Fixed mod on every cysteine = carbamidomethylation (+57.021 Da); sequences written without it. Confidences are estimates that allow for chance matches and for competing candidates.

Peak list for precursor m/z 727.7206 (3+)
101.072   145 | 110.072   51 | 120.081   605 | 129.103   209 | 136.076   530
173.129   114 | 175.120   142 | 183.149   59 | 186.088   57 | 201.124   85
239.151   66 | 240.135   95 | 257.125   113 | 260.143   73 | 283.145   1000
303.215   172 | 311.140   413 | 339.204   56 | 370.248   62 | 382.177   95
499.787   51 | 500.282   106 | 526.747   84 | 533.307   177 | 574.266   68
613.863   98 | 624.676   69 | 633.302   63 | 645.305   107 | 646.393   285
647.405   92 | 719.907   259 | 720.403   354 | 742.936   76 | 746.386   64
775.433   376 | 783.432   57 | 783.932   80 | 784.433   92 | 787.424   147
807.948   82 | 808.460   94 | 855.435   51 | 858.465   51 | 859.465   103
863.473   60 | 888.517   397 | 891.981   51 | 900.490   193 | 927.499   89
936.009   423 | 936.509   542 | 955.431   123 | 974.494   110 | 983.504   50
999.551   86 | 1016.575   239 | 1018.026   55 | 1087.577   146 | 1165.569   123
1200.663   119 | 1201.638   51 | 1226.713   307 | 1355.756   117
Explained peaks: 175.120: y(1), 303.215: y(2), 533.307: y(4), 646.393: y(5), 775.433: y(6), 888.517: y(7), 1016.575: y(8), 1226.713: y(10), 613.863: y(10)++, 1355.756: y(11), 807.948: y(13)++, 900.490: y(15)++, 936.009: y(16)++, 311.140: b(2), 382.177: b(3), 955.431: b(8), 526.747: b(9)++, 1165.569: b(10), 999.551: y(8)-NH3, 499.787: y(8)-H2O++, 500.282: y(8)-NH3++, 863.473: y(14)-NH3++, 891.981: y(15)-NH3++, 927.499: y(16)-NH3++, 283.145: a(2), 186.088: int(GQ), 257.125: int(AGQ), 260.143: int(MK), 339.204: int(PIQ), 101.072: imm Q, 120.081: imm F, 136.076: imm Y, 936.509: y(16)++ 13C
Hits:
- FYAGQMKEPIQLEITEKR (confidence 0.99)
Precursor mass error: +4.6 ppm
Backbone bonds with an ion: 13 of 17
Protein match: Caspase recruitment domain-containing protein 8 (CARD8, Q9Y2G2)
Organism: Homo sapiens
Precursor neutral mass: 2180.140 Da
Order taken from the database: F1-Y2, G4-Q5, M6-K7, T15-E16

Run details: Origin (species): Homo sapiens. The sample: extract: whole proteome; method: triplex SILAC (light/medium/heavy), basic reversed-phase fractionation, Q Exactive; silac mix: light DMSO, medium lenalidomide 1 uM, heavy lenalidomide 10 uM; fraction: 12. Proteins were digested with trypsin. Ion dissociation was performed by HCD.